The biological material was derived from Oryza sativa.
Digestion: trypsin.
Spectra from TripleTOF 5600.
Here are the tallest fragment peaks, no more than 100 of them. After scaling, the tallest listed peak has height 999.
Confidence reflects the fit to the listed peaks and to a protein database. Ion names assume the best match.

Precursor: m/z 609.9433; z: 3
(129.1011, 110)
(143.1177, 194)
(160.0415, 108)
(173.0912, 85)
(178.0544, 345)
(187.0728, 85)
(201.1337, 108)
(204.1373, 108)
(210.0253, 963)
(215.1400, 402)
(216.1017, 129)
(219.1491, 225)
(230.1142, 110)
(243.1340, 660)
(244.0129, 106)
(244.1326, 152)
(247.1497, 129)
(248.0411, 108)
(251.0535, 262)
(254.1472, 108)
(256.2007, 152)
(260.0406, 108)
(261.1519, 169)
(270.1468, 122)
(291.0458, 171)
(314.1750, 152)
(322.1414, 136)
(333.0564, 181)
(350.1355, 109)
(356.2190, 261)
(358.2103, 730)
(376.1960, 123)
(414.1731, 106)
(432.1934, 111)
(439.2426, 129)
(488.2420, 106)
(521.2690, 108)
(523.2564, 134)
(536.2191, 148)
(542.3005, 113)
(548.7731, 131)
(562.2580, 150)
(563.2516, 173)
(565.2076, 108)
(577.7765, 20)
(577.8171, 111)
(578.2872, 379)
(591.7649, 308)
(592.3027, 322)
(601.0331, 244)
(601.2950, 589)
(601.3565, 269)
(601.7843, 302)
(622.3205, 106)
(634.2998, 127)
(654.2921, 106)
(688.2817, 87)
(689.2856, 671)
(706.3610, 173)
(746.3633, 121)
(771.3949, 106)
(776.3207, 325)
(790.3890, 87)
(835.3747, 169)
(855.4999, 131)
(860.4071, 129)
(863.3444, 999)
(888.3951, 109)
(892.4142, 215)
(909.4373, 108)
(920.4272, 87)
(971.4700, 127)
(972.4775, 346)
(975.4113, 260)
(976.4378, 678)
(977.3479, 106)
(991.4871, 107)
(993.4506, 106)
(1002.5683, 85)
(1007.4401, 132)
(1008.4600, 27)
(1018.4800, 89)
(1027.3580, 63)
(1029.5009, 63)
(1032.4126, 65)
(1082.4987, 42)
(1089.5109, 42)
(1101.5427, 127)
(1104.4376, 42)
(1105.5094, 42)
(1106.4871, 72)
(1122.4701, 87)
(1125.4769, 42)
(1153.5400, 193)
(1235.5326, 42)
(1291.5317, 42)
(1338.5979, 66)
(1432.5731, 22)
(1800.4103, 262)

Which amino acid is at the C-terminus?
Lysine, i.e. K.

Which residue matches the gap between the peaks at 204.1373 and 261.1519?
Between the peaks lies a gap of 57.0146, matching glycine (G), for which the residue mass is 57.0215.

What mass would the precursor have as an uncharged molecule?
Multiplying (m/z − 1.00728) by 3 gives a neutral mass of 1826.808 Da.

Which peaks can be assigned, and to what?
204.14,y2+ +GK
261.15,y3+ +G
358.21,y4+ +P
521.27,y5+ +Y
578.29,y6+ +G
706.36,y7+ +Q
892.41,y9+ +GE
993.45,y10+ +T
173.09,b2+ +TA
563.25,b5+ +ENF
835.37,b8+ +SNA
1122.47,b11+ +TGE
129.10,y1-H2O+
244.13,y3-NH3+
976.44,y10-NH3+
975.41,b10-H2O+
1104.44,b11-H2O+

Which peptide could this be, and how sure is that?
TAENFSNATGEQGYPGGK
Probability correct: 0.99

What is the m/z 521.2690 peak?
m/z 521.2690 corresponds to y5+, i.e. the last 5 residues (YPGGK), charge 1+.

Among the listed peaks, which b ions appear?
b2, b5, b8 and b11.

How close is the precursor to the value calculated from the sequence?
m/z calculated: 609.9430. Resulting error: +0.5 ppm.

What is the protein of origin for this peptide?
Chlorophyll a-b binding protein, chloroplastic (Os04g0457000, Q7XV11), residues 175 to 192; the same sequence is also encoded elsewhere (other genes: 1).